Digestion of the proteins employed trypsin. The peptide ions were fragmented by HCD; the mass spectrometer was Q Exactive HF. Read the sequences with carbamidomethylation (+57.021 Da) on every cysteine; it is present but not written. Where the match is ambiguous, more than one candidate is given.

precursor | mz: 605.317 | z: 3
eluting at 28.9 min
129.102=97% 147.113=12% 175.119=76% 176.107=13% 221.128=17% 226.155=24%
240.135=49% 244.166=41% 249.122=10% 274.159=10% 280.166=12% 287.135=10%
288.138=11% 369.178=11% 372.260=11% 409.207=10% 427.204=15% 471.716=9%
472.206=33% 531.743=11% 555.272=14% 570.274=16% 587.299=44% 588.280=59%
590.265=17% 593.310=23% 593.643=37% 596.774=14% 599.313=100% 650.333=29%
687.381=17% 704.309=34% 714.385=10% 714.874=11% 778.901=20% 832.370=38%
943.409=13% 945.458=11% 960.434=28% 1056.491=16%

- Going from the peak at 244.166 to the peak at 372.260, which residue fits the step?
  The gap is 128.094, which matches lysine (K), residue mass 128.095.

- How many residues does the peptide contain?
  A total of 14 residues.

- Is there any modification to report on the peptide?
  The answer is no.

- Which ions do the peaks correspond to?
  - 129.102: y1-H2O
- 147.113: y1
- 226.155: y2-H2O
- 240.135: b2-H2O
- 244.166: y2
- 369.178: b3-H2O
- 372.260: y3
- 555.272: b9-H2O(2+)
- 599.313: precursor-H2O(3+)
- 650.333: y10(2+)
- 687.381: y5
- 714.385: y11(2+)
- 778.901: y12(2+)
- 945.458: y7
- 1056.491: y8-H2O

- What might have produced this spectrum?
  EKEKPKEEEWEKPK, high

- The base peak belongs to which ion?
  You are looking at precursor-H2O(3+) at m/z 599.313, which corresponds to the whole peptide after loss of water.